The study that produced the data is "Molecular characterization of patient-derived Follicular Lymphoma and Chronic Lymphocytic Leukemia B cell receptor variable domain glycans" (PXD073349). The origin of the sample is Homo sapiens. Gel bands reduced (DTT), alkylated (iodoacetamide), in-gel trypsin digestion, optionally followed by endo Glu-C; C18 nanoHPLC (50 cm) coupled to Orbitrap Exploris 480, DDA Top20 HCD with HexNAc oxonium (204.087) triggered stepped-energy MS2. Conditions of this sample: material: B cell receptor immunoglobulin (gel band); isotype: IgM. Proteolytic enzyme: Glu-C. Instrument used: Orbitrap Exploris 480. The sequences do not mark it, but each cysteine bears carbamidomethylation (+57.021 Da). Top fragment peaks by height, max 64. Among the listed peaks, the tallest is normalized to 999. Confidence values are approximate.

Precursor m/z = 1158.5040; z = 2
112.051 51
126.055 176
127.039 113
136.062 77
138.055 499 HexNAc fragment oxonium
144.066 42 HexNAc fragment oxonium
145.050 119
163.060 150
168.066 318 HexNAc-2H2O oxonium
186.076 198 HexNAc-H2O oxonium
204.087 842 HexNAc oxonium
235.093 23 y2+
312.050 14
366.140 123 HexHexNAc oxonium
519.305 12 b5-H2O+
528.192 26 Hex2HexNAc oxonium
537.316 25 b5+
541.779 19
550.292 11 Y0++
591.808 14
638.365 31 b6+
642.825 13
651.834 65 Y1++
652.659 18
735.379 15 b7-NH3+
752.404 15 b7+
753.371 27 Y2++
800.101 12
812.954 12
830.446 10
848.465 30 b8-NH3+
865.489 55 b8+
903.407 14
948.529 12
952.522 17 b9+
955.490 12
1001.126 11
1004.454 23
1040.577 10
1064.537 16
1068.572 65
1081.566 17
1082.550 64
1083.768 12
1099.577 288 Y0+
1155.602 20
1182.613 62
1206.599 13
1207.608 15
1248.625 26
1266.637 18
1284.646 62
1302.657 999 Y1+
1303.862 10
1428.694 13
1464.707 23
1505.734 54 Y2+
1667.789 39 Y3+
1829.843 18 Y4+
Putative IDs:
1. AVKTHTN[Glycan:HexNAc2Hex5]ISE (confidence 90%)
Modifications: an N-glycan of composition HexNAc2Hex5 on N7
Chemical formula: C92H154N16O52
Calculated mass: 2314.9898 Da
Mass error: +1.6 ppm
Neutral mass: 2314.993 Da